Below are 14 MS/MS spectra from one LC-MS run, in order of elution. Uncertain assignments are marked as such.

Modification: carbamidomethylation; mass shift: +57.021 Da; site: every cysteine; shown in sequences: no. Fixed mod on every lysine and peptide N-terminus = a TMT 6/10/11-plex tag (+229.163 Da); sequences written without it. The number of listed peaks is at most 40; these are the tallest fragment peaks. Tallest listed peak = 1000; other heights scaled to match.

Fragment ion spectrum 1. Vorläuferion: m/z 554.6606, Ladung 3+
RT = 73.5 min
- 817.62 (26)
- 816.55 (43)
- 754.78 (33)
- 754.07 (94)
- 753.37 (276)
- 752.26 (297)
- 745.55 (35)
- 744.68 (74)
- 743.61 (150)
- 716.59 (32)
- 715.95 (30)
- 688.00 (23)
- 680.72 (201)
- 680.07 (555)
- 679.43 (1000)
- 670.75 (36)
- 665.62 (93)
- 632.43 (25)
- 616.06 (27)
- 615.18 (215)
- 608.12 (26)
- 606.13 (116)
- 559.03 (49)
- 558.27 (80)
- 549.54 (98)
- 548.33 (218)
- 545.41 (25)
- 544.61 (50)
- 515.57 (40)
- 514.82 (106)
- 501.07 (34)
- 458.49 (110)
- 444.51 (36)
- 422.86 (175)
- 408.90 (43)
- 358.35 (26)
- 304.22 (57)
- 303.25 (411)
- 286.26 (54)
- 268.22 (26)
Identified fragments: y2+ +QR = 303.25 | y5+ +SLE = 632.43 | y7++ +AL = 408.90 | b2++ +KQ = 358.35 | b3++ +E = 422.86 | b4++ +A = 458.49 | b5++ +L = 514.82 | b6++ +S = 558.27 | b7++ +L = 615.18 | b8++ +E = 679.43 | b9++ +Q = 743.61 | b7-H2O++ = 606.13 | prec-H2O+++ = 548.33
ID: KQEALSLEQR isolated at M+2
Certainty: fairly confident, 85%
Modifications: only the fixed ones
Theoretical neutral mass: 1658.9721 Da
Matched intensity: 53%
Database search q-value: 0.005

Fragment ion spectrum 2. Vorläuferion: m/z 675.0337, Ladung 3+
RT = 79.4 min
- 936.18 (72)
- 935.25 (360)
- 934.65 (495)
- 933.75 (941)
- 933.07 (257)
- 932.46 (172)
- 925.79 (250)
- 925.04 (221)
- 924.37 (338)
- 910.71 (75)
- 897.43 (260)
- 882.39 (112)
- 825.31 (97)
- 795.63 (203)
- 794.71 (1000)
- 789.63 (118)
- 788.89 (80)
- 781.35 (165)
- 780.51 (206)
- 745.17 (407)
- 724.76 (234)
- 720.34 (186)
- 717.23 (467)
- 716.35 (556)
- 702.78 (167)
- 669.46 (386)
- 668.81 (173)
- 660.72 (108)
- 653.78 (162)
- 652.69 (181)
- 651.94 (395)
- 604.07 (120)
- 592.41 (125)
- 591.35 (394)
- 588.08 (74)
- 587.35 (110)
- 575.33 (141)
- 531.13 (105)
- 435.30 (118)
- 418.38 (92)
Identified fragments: y3+ +PYR = 435.30 | y5+ +GV = 591.35 | y6+ +E = 720.34 | y8++ +KE = 604.07 | y9++ +L = 660.72 | y10++ +Q = 724.76 | y11++ +E = 788.89 | b3+ +SEE = 575.33 | b6++ +QLK = 587.35 | b7++ +E = 651.94 | b8++ +E = 716.35 | b9++ +G = 745.17 | b10++ +V = 794.71 | b12++ +PY = 924.37 | prec-H2O+++ = 668.81 | y5+ 13C = 592.41
ID: SEEQLKEEGVPYR isolated at M+1
Certainty: confident, 99%
Modifications: only the fixed ones
Theoretical neutral mass: 2021.0835 Da
Matched intensity: 44%
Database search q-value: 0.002

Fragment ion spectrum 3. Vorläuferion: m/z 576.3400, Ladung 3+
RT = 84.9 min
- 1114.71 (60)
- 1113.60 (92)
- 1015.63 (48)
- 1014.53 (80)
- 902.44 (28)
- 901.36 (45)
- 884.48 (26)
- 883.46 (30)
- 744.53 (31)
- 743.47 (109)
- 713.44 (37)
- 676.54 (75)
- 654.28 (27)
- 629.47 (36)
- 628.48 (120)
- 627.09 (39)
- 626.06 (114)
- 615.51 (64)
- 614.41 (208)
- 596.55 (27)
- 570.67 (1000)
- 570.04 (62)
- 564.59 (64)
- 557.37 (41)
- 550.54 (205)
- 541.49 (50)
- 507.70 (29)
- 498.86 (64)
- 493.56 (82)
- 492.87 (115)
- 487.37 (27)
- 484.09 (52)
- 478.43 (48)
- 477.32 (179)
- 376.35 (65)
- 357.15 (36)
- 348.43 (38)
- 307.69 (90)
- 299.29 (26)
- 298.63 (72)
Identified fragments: y1+ +K = 376.35 | y2+ +T = 477.32 | y3+ +H = 614.41 | y3++ = 307.69 | y4+ +V = 713.44 | y7++ +GTL = 492.87 | y8++ +N(deam) = 550.54 | b4+ = 628.48 | b5+ +N(deam) = 743.47 | b7+ +GT = 901.36 | b8+ +L = 1014.53 | b8++ = 507.70 | b9+ +V = 1113.60 | b9++ = 557.37 | b10++ +H = 626.06 | b11++ +T = 676.54 | b7-H2O+ = 883.46 | b8-H2O++ = 498.86 | prec-H2O+++ = 570.67 | y2+ 13C = 478.43 | y3+ 13C = 615.51 | b4+ 13C = 629.47 | b5+ 13C = 744.53 | b7+ 13C = 902.44 | b8+ 13C = 1015.63 | b9+ 13C = 1114.71
ID: ALVDN(deam)GTLVHTK
Certainty: confident, 98%
Modifications: deamidation on N5
Theoretical neutral mass: 1726.0031 Da
Mass error: -2.8 ppm
Matched intensity: 83%
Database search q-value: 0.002

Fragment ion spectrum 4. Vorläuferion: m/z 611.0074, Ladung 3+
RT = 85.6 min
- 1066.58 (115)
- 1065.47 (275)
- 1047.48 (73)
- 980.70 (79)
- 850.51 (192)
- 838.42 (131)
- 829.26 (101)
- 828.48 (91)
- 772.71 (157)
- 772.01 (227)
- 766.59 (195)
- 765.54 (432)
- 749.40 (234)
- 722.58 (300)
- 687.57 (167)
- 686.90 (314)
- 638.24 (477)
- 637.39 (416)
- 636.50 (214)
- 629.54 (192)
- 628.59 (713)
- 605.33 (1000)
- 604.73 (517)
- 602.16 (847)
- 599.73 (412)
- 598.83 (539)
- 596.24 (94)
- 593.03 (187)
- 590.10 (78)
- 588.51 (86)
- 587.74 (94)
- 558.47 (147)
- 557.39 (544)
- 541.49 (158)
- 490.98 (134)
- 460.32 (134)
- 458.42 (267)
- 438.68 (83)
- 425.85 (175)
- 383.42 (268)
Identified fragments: y4+ = 458.42 | y5+ +V = 557.39 | y6+ +A = 628.59 | y7+ +H = 765.54 | y7++ = 383.42 | y9+ +SQ = 980.70 | y10++ +T = 541.49 | b4+ = 636.50 | b5+ +L = 749.40 | b6+ +T = 850.51 | b8+ +SQ = 1065.47 | b9++ +H = 602.16 | b10++ +A = 637.39 | b11++ +V = 686.90 | b12++ +A = 722.58 | b13++ +V = 772.01 | b14++ +L = 828.48 | b7-H2O++ = 460.32 | b8-H2O+ = 1047.48 | b9-H2O++ = 593.03 | y9++ or y14+++ = 490.98 | prec-H2O+++ = 604.73 | y5+ 13C = 558.47 | y6+ 13C = 629.54 | y7+ 13C = 766.59 | b8+ 13C = 1066.58
ID: MSSTLTSQHAVAVLR isolated at M+1
Certainty: confident, 99%
Modifications: only the fixed ones
Theoretical neutral mass: 1829.0032 Da
Matched intensity: 67%
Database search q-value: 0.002

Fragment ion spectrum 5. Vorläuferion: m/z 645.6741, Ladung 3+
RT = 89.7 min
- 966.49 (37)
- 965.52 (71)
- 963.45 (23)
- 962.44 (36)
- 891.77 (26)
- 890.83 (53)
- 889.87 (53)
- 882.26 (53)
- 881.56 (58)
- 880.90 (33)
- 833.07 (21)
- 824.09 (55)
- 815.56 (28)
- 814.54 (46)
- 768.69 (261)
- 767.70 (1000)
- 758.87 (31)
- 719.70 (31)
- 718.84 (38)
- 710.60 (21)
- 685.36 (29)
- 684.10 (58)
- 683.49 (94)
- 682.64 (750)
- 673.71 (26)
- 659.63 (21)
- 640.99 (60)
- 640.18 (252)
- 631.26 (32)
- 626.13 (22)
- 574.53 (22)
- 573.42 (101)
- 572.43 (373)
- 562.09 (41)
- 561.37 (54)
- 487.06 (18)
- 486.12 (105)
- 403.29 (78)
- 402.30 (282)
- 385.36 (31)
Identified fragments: y3+ +LNR = 402.30 | y8+ = 965.52 | y9++ +R = 561.37 | y11++ +IE = 682.64 | b3+ +NLD = 572.43 | b4+ +I = 685.36 | b5+ +E = 814.54 | b6++ +R = 486.12 | b9++ +PSY = 659.63 | b11++ +TN(deam) = 767.70 | b12++ +L = 824.09 | y3+ 13C = 403.29 | b3+ 13C = 573.42 | b5+ 13C = 815.56 | y8+ 13C = 966.49
ID: NLDIERPSYTN(deam)LNR
Certainty: fairly confident, 95%
Modifications: deamidation on N11
Theoretical neutral mass: 1934.0060 Da
Mass error: -2.9 ppm
Matched intensity: 68%
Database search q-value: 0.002

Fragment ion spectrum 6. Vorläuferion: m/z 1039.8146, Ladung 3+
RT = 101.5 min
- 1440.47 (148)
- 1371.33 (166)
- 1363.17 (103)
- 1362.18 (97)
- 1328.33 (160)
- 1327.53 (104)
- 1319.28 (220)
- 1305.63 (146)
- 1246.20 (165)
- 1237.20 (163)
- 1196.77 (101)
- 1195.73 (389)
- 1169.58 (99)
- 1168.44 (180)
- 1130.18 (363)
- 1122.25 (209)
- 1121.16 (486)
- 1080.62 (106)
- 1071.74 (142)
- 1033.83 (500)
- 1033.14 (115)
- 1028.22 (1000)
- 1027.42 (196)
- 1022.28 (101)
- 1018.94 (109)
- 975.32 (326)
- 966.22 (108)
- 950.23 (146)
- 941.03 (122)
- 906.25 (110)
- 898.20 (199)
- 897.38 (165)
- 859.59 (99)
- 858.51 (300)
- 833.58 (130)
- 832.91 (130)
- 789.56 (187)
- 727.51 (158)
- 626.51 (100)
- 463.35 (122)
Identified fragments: y2+ +SK = 463.35 | y3+ +Y = 626.51 | y4+ +T = 727.51 | y5+ +M = 858.51 | y10+ = 1305.63 | y16++ = 975.32 | b8+ = 1168.44 | b11+ +SNA = 1440.47 | b12++ +H = 789.56 | b13++ +S = 832.91 | b14++ +F = 906.25 | b15++ +S = 950.23 | b18++ +SSS = 1080.62 | b19++ +V = 1130.18 | b20++ +M = 1195.73 | b21++ +T = 1246.20 | b22++ +Y = 1327.53 | b23++ +S = 1371.33 | y7-NH3+ = 1027.42 | b14-H2O++ = 897.38 | b15-H2O++ = 941.03 | b17-H2O++ = 1028.22 | b19-H2O++ = 1121.16 | b21-H2O++ = 1237.20 | b23-H2O++ = 1362.18 | prec-H2O+++ = 1033.83 | y5+ 13C = 859.59 | b8+ 13C = 1169.58
ID: NFENMSTDSNAHSFSSSSVMTYSK isolated at M+1
Certainty: confident, 99%
Modifications: only the fixed ones
Theoretical neutral mass: 3115.4269 Da
Matched intensity: 79%
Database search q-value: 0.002

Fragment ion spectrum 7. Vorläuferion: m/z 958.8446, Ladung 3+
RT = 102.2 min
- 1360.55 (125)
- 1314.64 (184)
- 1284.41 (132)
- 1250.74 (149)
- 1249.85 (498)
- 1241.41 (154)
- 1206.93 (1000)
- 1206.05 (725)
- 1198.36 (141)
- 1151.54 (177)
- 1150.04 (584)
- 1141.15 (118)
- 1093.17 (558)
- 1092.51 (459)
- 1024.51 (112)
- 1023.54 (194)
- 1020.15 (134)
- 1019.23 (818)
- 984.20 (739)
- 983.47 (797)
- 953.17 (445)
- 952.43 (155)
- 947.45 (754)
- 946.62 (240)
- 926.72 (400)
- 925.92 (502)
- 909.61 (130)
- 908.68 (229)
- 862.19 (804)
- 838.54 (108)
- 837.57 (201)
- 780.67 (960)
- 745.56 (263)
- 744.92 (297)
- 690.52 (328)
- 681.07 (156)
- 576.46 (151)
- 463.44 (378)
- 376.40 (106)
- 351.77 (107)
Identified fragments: y1+ +K = 376.40 | y2+ +S = 463.44 | y3+ +I = 576.46 | y4+ +N = 690.52 | y5+ +F = 837.57 | y6+ +A = 908.68 | y7+ +D = 1023.54 | y8+ +Q = 1151.54 | y9+ +Y = 1314.64 | b2++ +KD = 351.77 | b8+ = 1360.55 | b8++ = 681.07 | b9++ +Q = 744.92 | b10++ +A = 780.67 | b11++ +Y = 862.19 | b12++ +Q = 925.92 | b13++ +D = 983.47 | b14++ +A = 1019.23 | b15++ +F = 1092.51 | b16++ +N = 1150.04 | b17++ +I = 1206.05 | b18++ +S = 1249.85 | y5+ 13C = 838.54 | y6+ 13C = 909.61 | y7+ 13C = 1024.51
ID: KDTVENSQQAYQDAFNISK isolated at M+1
Certainty: confident, 99%
Modifications: only the fixed ones
Theoretical neutral mass: 2872.5175 Da
Matched intensity: 63%
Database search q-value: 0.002

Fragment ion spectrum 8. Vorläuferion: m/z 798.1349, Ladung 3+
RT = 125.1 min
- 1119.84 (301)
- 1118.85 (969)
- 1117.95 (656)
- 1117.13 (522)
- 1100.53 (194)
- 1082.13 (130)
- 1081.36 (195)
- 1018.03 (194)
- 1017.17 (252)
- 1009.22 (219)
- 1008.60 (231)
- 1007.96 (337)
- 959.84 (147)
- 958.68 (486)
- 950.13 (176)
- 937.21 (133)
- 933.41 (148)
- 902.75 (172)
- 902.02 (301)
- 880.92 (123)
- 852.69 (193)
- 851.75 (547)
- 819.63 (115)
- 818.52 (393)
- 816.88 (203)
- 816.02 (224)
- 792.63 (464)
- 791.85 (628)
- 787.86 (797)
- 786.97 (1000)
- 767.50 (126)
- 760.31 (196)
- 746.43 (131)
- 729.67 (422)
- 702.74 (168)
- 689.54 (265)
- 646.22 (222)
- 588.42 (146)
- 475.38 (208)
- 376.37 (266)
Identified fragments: y1+ +K = 376.37 | y2+ +V = 475.38 | y3+ +L = 588.42 | y4+ +T = 689.54 | y5+ +E = 818.52 | y7++ +KD = 646.22 | y8++ +L = 702.74 | y10++ +NL = 816.02 | y11++ +E = 880.92 | y12++ +L = 937.21 | y13++ +C = 1017.17 | b4+ = 760.31 | b7+ +NLL = 1100.53 | b8++ +K = 729.67 | b9++ +D = 786.97 | b10++ +E = 851.75 | b11++ +T = 902.02 | b12++ +L = 958.68 | b13++ +V = 1007.96 | prec-H2O+++ = 791.85 | y5+ 13C = 819.63
ID: QCLENLLKDETLVK isolated at M+2
Certainty: confident, 99%
Modifications: only the fixed ones
Theoretical neutral mass: 2389.3859 Da
Matched intensity: 53%
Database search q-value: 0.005

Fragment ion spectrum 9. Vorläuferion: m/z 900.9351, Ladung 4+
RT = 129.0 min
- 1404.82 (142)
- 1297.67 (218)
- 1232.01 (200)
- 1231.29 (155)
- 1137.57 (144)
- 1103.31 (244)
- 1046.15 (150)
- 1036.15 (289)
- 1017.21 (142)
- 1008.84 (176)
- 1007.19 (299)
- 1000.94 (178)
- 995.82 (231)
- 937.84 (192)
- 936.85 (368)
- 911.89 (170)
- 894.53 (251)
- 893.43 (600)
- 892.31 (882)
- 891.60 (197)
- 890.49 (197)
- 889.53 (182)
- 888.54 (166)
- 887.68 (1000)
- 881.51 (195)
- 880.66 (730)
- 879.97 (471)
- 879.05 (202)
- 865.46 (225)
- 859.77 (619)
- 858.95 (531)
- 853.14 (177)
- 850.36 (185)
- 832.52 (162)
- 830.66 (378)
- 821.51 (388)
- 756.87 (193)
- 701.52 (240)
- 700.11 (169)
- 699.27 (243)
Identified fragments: y8+ = 850.36 | b13++ = 830.66 | b14++ +V = 879.97 | b18++ = 1103.31 | b25++ = 1404.82 | y8-H2O+ = 832.52 | y9-H2O+ = 889.53 | y9-NH3+ = 890.49 | b19-H2O++ = 1137.57 | b11++ or y14++ = 699.27
ID: GILNN(deam)GHSFQVDFVDDTDSSTLTGGPISGTYR
Certainty: leaning, 65%
Next best: GILN(deam)NGHSFQVDFVDDTDSSTLTGGPISGTYR (doubtful, 10%); GILNNGHSFQ(deam)VDFVDDTDSSTLTGGPISGTYR (doubtful, 5%)

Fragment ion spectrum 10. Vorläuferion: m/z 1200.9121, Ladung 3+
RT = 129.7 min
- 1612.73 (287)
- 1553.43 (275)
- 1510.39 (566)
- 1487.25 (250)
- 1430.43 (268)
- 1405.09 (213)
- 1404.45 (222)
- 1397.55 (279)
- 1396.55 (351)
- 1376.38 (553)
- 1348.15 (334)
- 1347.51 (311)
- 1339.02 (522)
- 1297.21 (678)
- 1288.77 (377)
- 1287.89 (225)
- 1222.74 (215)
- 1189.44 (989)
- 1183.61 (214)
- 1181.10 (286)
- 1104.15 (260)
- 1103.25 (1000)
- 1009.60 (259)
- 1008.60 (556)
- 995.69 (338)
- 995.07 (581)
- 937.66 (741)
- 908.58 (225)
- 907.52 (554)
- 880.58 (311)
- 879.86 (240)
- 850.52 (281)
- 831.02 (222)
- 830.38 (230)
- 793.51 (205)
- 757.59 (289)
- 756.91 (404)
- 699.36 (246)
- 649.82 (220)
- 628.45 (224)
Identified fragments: y7+ = 793.51 | y8+ +G = 850.52 | y9+ +G = 907.52 | y10+ +T = 1008.60 | y12+ +TL = 1222.74 | y14+ +SS = 1396.55 | y16+ +TD = 1612.73 | y27++ = 1430.43 | y28++ +N = 1487.25 | b4+ = 628.45 | b10++ = 649.82 | b13++ +VDF = 830.38 | b14++ +V = 879.86 | b15++ +D = 937.66 | b16++ +D = 995.07 | b18++ +TD = 1103.25 | b22++ = 1297.21 | b23++ +T = 1347.51 | b24++ +G = 1376.38 | b25++ +G = 1404.45 | b28++ +PIS = 1553.43 | b20-H2O++ = 1181.10 | y9+ 13C = 908.58 | y10+ 13C = 1009.60 | y14+ 13C = 1397.55
ID: GILN(deam)NGHSFQVDFVDDTDSSTLTGGPISGTYR
Certainty: leaning, 65%
Next best: GILNN(deam)GHSFQVDFVDDTDSSTLTGGPISGTYR (doubtful, 25%)

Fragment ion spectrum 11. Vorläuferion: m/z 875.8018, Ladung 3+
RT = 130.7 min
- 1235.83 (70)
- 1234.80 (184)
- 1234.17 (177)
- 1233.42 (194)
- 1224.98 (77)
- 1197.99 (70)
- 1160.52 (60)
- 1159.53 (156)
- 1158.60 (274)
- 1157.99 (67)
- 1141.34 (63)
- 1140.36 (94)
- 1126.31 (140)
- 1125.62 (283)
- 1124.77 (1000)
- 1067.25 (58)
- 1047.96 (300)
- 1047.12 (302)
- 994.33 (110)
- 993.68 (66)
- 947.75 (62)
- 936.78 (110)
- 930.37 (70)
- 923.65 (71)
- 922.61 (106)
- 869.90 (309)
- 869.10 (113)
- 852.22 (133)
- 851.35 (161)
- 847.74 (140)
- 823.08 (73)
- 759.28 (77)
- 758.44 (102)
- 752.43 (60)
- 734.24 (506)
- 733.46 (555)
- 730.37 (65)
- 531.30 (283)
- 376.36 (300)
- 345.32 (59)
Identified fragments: y1+ +K = 376.36 | y4+ +NFD = 752.43 | y6+ +GL = 922.61 | y8++ +KW = 733.46 | y10++ +LD = 847.74 | y12++ +AE = 947.75 | y14++ +AQ = 1047.12 | y16++ +AD = 1140.36 | b1+ +D = 345.32 | b3+ +AD = 531.30 | b5+ +AQ = 730.37 | b7+ +AE = 930.37 | b9+ +LD = 1158.60 | b10++ +K = 758.44 | b11++ +W = 851.35 | b13++ +GL = 936.78 | b14++ +N = 993.68 | b15++ +F = 1067.25 | b16++ +D = 1124.77 | y6+ 13C = 923.65 | b9+ 13C = 1159.53
ID: DADAQAELDKWGLNFDK isolated at M+2
Certainty: confident, 99%
Modifications: only the fixed ones
Theoretical neutral mass: 2622.3898 Da
Matched intensity: 58%
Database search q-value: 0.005

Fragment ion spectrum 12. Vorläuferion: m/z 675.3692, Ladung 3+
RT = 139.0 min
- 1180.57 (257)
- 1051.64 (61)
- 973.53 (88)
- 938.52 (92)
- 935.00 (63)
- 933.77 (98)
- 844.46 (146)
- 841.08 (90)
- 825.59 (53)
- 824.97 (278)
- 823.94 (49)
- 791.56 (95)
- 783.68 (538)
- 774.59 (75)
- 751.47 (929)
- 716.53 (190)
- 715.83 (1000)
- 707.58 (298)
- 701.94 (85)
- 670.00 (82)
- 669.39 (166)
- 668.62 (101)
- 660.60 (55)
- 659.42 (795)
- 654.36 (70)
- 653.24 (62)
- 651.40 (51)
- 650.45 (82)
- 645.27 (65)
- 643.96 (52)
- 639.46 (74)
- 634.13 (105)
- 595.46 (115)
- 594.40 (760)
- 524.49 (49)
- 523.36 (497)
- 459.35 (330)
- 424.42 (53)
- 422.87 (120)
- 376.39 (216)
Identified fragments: y1+ +K = 376.39 | y2+ +F = 523.36 | y3+ +A = 594.40 | y4+ +L = 707.58 | y5+ +H = 844.46 | y5++ = 422.87 | y6+ +E = 973.53 | y12++ = 783.68 | y13++ +N(deam) = 841.08 | b2+ +NN(deam) = 459.35 | b6+ = 791.56 | b7+ +F = 938.52 | b8+ +L = 1051.64 | b9+ +E = 1180.57 | b10++ +H = 659.42 | b11++ +L = 715.83 | b12++ +A = 751.47 | b13++ +F = 824.97 | b10-H2O++ = 650.45 | prec-H2O+++ = 669.39 | y2+ 13C = 524.49 | y3+ 13C = 595.46
ID: NN(deam)GAGFFLEHLAFK
Certainty: fairly confident, 95%
Modifications: deamidation on N2
Theoretical neutral mass: 2023.0933 Da
Mass error: -3.7 ppm
Matched intensity: 84%
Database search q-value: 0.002

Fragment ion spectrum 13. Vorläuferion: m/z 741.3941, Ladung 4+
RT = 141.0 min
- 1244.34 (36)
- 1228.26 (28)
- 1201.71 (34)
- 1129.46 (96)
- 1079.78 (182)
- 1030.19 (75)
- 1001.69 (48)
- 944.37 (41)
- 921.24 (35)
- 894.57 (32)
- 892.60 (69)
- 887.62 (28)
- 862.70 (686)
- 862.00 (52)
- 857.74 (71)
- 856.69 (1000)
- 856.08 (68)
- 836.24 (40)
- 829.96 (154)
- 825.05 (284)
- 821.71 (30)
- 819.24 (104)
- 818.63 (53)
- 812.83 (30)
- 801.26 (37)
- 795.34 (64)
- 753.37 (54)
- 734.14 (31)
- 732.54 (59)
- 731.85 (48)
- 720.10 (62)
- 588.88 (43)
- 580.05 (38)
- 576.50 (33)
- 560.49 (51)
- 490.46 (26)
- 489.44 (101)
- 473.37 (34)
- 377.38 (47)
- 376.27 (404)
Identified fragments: y1+ +K = 376.27 | y2+ +P = 473.37 | y9++ = 588.88 | b12++ = 836.24 | b13++ +L = 892.60 | b14++ +G = 921.24 | b20++ = 1244.34 | y1+ 13C = 377.38
ID: QIIEQMVIDEELLGDGHSYSPK isolated at M+3
Certainty: tentative, 40%
Next best: FLIYSEDIEKMSDSNQDIK (doubtful, 20%)

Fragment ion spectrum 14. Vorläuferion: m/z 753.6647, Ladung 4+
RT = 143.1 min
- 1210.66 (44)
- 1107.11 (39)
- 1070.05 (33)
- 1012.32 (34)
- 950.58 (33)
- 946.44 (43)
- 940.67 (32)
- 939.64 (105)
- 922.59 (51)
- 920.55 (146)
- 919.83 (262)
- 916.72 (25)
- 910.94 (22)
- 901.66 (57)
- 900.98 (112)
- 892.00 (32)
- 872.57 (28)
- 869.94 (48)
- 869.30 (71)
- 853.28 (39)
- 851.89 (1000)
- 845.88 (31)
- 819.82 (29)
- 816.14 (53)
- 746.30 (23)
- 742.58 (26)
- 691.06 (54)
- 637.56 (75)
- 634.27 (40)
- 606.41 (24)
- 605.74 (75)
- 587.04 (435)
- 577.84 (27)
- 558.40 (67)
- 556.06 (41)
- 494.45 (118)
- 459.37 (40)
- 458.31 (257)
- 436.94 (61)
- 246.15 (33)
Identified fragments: y2+ +AR = 246.15 | y4+ +PD = 458.31 | y6++ +GK = 436.94 | y7++ +D = 494.45 | y8++ +Q = 558.40 | y9++ +G = 587.04 | y10++ +T = 637.56 | y13++ +EEV = 816.14 | y15++ +GL = 900.98 | y16++ +V = 950.58 | b10+ = 1210.66 | b16++ = 919.83 | b19++ +GQD = 1070.05 | y15-H2O++ = 892.00 | b17-H2O++ = 939.64 | y4+ 13C = 459.37
ID: VLLEAGEGLVGLEEVTGQDGKPDAR isolated at M+1
Certainty: confident, 99%
Modifications: only the fixed ones
Theoretical neutral mass: 3009.6388 Da
Matched intensity: 47%
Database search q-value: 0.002

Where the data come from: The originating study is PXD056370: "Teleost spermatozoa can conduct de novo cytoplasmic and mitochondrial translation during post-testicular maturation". Organism: Sparus aurata. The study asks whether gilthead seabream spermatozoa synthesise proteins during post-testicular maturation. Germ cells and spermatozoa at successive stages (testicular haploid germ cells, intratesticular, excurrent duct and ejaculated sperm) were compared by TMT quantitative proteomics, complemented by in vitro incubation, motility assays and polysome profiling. Protein cleavage by trypsin. The fragmentation method was CID. Low-resolution MS/MS; allow 0.5 m/z on fragment masses.